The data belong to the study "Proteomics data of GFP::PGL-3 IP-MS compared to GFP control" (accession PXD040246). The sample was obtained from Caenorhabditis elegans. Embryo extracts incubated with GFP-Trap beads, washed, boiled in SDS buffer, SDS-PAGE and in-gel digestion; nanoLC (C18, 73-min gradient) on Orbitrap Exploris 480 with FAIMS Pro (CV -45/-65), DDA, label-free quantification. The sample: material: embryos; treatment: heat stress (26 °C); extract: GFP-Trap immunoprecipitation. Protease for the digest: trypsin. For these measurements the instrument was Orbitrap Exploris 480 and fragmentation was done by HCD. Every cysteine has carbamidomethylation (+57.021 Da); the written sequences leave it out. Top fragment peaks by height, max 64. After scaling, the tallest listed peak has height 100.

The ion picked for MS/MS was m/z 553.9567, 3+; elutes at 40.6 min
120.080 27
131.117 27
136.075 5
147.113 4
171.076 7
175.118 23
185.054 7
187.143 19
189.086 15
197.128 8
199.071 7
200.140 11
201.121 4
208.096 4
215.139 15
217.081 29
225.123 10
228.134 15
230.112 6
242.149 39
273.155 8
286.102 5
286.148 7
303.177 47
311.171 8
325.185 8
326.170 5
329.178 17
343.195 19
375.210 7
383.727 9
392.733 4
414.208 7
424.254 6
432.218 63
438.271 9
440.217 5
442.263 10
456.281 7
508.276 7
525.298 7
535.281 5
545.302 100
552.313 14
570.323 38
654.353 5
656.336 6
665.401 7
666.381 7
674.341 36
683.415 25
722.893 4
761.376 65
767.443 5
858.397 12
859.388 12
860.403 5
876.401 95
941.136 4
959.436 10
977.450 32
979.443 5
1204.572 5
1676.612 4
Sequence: LQTLNLTDSELEQR [99%]
Theoretical neutral mass: 1658.8475 Da; Precursor error: +0.4 ppm; Share of listed intensity explained: 80%; Protein: Moesin/ezrin/radixin homolog 1 (frm-1, G5EEG8); Protein's organism: Caenorhabditis elegans; Precursor neutral mass: 1658.848 Da; Order not fixed by the main ion series: L1-Q2
What each peak is: y1 = 175.118, y2 = 303.177, y3 = 432.218, y4 = 545.302, y4^2 = 273.155, y5 = 674.341, y6 = 761.376, y7 = 876.401, y8 = 977.450, y10 = 1204.572, b2 = 242.149, b3 = 343.195, b4 = 456.281, b5 = 570.323, y2-17 = 286.148, y3-18 = 414.208, y5-18 = 656.336, y7-18 = 858.397, y8-18 = 959.436, b2-17 = 225.123, b3-18 = 325.185, b3-17 = 326.170, b4-18 = 438.271, b5-18 = 552.313, b6-18 = 665.401, b6-17 = 666.381, internal TL-28 = 187.143, internal TD-28 = 189.086, internal TL-18 = 197.128, internal TD-18 = 199.071, internal LN-28 = 200.140, internal TL = 215.139, internal TD = 217.081, internal LN = 228.134, internal QT = 230.112, internal TLN-18 = 311.171, internal TLN = 329.178, internal TLNL = 442.263